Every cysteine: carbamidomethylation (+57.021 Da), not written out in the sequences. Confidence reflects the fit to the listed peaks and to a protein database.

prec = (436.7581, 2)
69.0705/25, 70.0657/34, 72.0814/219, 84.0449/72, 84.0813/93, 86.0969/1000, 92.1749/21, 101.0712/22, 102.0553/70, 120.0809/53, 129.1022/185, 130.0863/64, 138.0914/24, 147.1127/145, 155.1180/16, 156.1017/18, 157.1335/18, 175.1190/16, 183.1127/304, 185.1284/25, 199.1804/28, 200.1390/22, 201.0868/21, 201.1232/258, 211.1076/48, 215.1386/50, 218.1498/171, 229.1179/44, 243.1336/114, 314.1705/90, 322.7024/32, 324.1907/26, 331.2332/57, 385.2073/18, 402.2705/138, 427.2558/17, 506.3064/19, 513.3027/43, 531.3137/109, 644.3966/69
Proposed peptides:
  EVLEALAK (firm, 99%)
Share of listed intensity explained: 85%; Bond coverage: 6 of 7; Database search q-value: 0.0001; Protein match: Shikimate kinase (aroK, B6EM43); Location: 130-137; Species: Aliivibrio salmonicida; Measured neutral mass: 871.502 Da; Stretches of unproven order: E1-V2
Annotation: 72.0814 is imm. V; 84.0449 is imm. E-H2O; 84.0813 is imm. K-NH3; 86.0969 is imm. L/I; 102.0553 is a(1); 129.1022 is y(1)-H2O; 130.0863 is y(1)-NH3; 147.1127 is y(1); 157.1335 is int. AL-CO; 185.1284 is int. AL; 200.1390 is y(2)-H2O; 201.0868 is int. EA; 201.1232 is a(2); 211.1076 is b(2)-H2O; 215.1386 is int. LE-CO; 218.1498 is y(2); 229.1179 is b(2); 243.1336 is int. LE; 314.1705 is int. LEA; 322.7024 is y(6)²⁺; 324.1907 is b(3)-H2O; 331.2332 is y(3); 385.2073 is int. EALA; 402.2705 is y(4); 427.2558 is int. LEAL; 513.3027 is y(5)-H2O; 531.3137 is y(5); 644.3966 is y(6)

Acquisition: Sample source (organism): Aliivibrio salmonicida LFI1238. Conditions of this sample: strain: LFI1238; medium: minimal medium with 1% beta-chitin as sole carbon source; time: mid-exponential phase. Digest: trypsin. Instrument = Q Exactive; fragmentation = HCD.